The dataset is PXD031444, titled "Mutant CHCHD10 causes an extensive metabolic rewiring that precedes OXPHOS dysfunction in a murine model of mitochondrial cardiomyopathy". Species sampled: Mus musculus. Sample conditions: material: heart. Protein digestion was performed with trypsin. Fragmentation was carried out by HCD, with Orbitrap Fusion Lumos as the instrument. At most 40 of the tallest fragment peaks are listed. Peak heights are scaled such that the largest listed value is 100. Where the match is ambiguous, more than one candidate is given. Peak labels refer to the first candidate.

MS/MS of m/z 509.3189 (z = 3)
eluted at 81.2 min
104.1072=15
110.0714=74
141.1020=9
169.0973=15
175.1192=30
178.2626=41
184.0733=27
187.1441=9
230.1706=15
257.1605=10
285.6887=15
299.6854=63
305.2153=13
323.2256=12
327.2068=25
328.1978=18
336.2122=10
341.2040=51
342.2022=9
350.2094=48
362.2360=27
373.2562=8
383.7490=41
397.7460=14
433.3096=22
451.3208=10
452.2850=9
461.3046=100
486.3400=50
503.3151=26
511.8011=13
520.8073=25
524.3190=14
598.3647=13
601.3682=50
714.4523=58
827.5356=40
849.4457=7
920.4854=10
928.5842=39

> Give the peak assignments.
  175.1192 y1
  373.2562 y3
  486.3400 y4
  601.3682 y5
  714.4523 y6
  827.5356 y7
  928.5842 y8
  362.2360 b1
  461.3046 b2
  598.3647 b3
  299.6854 b3++
  350.2094 b4++
  520.8073 b7++
  257.1605 y2-NH3
  524.3190 y9-H2O++
  341.2040 b4-H2O++
  397.7460 b5-H2O++
  511.8011 b7-H2O++
  433.3096 a2
  503.3151 precursor-H2O+++
  342.2022 int LLD
  110.0714 immonium H
  305.2153 cleaved tag

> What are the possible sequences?
[TMTpro]-GVHTLLDLVVR (near certain)

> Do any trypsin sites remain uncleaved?
No missed cleavages.

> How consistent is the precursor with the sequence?
Expected m/z 509.3177; deviation +2.4 ppm.